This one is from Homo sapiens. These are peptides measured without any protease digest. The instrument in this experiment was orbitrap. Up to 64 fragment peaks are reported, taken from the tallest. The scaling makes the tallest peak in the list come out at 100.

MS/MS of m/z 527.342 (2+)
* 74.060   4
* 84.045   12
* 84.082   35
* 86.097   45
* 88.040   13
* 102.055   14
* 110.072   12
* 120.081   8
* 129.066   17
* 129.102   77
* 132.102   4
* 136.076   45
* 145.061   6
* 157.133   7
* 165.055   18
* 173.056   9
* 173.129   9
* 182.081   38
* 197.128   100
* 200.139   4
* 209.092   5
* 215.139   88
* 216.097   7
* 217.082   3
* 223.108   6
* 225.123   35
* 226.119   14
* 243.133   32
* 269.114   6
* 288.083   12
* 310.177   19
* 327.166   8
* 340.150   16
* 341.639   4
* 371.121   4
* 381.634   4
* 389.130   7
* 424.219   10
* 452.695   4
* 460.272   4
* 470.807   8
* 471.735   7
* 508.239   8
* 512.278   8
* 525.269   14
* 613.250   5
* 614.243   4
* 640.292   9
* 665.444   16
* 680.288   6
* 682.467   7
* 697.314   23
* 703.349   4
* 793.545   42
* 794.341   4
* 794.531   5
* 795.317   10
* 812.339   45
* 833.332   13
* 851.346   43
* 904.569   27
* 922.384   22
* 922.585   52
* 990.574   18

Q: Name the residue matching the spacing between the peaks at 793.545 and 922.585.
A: Gap: 129.040 | Match: glutamate (E) | Residue mass: 129.043

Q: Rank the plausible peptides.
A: KIRPVAKEL
Confidence: 90%

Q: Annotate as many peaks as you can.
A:
132.10	y1
460.27	y4
665.44	b6
793.55	b7
922.59	b8
243.13	y2-H2O
904.57	b8-H2O
84.05	immonium E-H2O
84.08	immonium K-NH3
86.10	immonium L/I
102.06	immonium E
Another precursor seems to contribute: EIDGDTNKY [z=2] - y1 182.08, y2 310.18, y3 424.22, y4 525.27, y5 640.29, y6 697.31, y7 812.34